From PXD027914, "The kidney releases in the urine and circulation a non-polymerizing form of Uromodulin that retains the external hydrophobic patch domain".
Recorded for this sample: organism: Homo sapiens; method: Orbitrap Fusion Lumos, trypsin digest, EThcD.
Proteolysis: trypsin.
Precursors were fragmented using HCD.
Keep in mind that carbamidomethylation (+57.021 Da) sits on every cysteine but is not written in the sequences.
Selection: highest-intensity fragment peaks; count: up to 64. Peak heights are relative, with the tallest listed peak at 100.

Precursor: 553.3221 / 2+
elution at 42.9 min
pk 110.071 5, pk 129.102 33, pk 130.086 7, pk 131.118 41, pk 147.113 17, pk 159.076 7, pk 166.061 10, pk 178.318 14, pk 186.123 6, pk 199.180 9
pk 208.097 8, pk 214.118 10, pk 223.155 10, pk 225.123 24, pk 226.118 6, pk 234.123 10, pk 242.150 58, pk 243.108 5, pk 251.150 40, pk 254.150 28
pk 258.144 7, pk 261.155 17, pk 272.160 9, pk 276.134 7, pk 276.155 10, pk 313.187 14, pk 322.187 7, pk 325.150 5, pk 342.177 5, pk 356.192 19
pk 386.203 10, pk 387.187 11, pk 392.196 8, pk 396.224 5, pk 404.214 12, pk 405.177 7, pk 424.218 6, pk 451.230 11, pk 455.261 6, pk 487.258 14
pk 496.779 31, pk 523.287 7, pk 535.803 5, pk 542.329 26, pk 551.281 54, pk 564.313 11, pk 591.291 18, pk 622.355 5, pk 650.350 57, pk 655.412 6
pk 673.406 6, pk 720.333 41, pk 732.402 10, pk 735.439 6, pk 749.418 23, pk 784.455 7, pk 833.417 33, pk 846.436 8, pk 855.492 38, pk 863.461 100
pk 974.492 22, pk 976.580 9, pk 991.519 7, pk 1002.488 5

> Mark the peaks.
147.113 y1 +K | 261.155 y2 +N | 542.329 y5 +PAL | 655.412 y6 +I | 784.455 y7 +E | 855.492 y8 +A | 496.779 y9^2+ +H | 251.150 b2 +LH | 322.187 b3 +A | 451.230 b4 +E | 564.313 b5 +I | 732.402 b7 +PA | 129.102 y1-18 | 130.086 y1-17 | 223.155 a2 | 396.224 int(PALN) | 110.071 H immonium

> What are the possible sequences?
1. LHAEIPALNK (0.99)
Likely co-fragmented peptide: LQNVVFQEK (2+), giving 242.150 b2 | 276.155 y2 | 356.192 b3 | 404.214 y3 | 455.261 b4 | 551.281 y4 | 650.350 y5 | 749.418 y6 | 863.461 y7 | 991.519 y8